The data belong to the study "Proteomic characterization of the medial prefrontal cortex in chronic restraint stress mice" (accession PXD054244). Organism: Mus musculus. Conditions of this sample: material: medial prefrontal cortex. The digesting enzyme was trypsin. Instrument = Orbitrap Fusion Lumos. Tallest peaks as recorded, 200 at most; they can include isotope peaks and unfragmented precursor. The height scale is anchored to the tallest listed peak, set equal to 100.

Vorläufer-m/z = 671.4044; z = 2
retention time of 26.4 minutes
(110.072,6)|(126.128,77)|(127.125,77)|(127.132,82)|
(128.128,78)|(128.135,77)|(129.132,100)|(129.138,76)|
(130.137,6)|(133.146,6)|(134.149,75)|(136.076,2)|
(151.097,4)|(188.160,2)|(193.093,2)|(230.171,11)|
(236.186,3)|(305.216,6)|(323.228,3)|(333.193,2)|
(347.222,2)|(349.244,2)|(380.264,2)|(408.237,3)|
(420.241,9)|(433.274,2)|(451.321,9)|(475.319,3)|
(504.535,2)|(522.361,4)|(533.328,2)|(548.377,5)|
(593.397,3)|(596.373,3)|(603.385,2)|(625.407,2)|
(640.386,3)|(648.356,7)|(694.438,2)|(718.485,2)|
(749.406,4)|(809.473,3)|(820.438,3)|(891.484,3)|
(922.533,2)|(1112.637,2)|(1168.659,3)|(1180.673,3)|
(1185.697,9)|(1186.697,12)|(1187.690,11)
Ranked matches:
#1 [TMTpro]-DIDTAAK[TMTpro], probable
PTMs: a TMTpro tag on the N-terminus and a TMTpro tag on K7
Calculated mass: 1340.7797 Da
Matched intensity: 87%
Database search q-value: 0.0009
Peak identities: 126.128 [reporter] | 127.125 [reporter] | 127.132 [reporter] | 128.128 [reporter] | 128.135 [reporter] | 129.132 [reporter] | 129.138 [reporter] | 130.137 [reporter] | 133.146 [reporter] | 134.149 [reporter] | 305.216 [cleaved tag] | 420.241 [b1] | 451.321 [y1] | 522.361 [y2] | 533.328 [b2] | 593.397 [y3] | 648.356 [b3] | 694.438 [y4] | 749.406 [b4] | 809.473 [y5] | 820.438 [b5] | 891.484 [b6]